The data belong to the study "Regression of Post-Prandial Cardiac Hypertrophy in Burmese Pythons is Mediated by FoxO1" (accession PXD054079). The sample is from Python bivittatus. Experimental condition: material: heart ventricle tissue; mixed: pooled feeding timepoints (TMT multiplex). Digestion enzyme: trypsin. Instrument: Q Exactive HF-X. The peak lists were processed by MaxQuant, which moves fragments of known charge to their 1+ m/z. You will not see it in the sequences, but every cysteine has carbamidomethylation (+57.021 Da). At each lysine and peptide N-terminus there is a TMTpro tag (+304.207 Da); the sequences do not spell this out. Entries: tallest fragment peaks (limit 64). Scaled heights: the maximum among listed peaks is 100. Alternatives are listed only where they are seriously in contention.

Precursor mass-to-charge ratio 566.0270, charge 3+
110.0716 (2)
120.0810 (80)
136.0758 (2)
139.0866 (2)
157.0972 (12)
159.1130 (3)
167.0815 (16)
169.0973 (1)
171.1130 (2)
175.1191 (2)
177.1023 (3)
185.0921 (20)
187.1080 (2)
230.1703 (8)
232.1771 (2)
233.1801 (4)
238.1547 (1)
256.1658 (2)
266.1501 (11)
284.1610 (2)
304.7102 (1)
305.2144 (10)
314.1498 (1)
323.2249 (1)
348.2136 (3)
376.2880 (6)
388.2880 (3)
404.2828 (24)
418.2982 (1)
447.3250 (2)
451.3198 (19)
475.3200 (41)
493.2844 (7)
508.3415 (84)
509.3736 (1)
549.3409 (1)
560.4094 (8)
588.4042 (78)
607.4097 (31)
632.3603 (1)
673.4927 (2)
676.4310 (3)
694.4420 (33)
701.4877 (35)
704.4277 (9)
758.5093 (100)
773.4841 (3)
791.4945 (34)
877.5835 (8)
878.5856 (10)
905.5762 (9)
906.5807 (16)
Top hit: VALIGFPSVGK
Confidence: 0.99
Mods: only the fixed ones
Matched intensity: 89%
Backbone bonds with an ion: 10 of 10
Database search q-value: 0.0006
Protein: Developmentally-regulated GTP-binding protein 2 (DRG2, A0A9F5IC02)
Order not shown by the fragments: none
Peak assignments: 120.0810 imm. F, 157.0972 int. VG, 159.1130 int. SV-CO, 167.0815 int. PS-H2O, 169.0973 int. SV-H2O, 171.1130 int. IG, 185.0921 int. PS, 187.1080 int. SV, 266.1501 int. PSV-H2O, 284.1610 int. PSV, 305.2144 intact tag, 376.2880 a1, 404.2828 b1, 447.3250 a2, 451.3198 y1, 475.3200 b2, 508.3415 y2, 560.4094 a3, 588.4042 b3, 607.4097 y3, 673.4927 a4, 676.4310 y4-H2O, 694.4420 y4, 701.4877 b4, 758.5093 b5, 773.4841 y5-H2O, 791.4945 y5, 877.5835 a6, 905.5762 b6